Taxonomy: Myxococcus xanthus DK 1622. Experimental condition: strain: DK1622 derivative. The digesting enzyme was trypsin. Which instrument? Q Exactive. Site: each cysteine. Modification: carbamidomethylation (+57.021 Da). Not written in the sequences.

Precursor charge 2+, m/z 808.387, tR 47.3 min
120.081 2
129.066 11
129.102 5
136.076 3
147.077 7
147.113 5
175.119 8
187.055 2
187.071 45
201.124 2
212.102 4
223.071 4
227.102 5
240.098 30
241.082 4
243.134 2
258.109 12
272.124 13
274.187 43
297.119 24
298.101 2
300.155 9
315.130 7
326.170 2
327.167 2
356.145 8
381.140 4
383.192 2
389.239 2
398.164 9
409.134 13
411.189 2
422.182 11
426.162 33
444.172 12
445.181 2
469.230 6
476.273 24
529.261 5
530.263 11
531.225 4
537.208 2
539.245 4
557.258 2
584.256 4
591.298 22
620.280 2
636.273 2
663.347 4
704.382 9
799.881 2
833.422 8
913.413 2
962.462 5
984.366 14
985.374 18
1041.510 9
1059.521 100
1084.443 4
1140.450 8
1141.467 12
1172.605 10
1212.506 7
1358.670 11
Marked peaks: 147.11 y1 | 389.24 y3 | 476.27 y4 | 591.30 y5 | 704.38 y6 | 833.42 y7 | 962.46 y8 | 1059.52 y9 | 530.26 y9++ | 1172.61 y10 | 1358.67 y12 | 258.11 b2 | 315.13 b3 | 444.17 b4 | 557.26 b5 | 129.10 y1-H2O | 1041.51 y9-H2O | 240.10 b2-H2O | 241.08 b2-NH3 | 297.12 b3-H2O | 298.10 b3-NH3 | 426.16 b4-H2O | 539.25 b5-H2O | 529.26 a5 | 799.88 parent-NH3++ | 187.07 int GE | 201.12 int SL | 227.10 int PE | 243.13 int EI | 300.16 int GEI | 356.15 int PEE | 469.23 int EIPE | 584.26 int PEELD
Hits:
1) EQGEIPEELDSLEK [0.99]
Modified residues: none | Formula: C68H110N16O29 | Theoretical neutral mass: 1614.7625 Da | Intensity explained: 66% | From protein: Biosynthetic arginine decarboxylase (speA, Q1D8R4) | Neutral mass: 1614.759 Da | Stretches of unproven order: E1-Q2, L12-E13
Likely co-fragmented peptide: VGDMAGVGCMVDSCR/2 at m/z 807.33, with 175.12 y1 | 272.12 b3 | 422.18 y3 | 531.23 b6 | 537.21 y4 | 636.27 y5 | 984.37 y8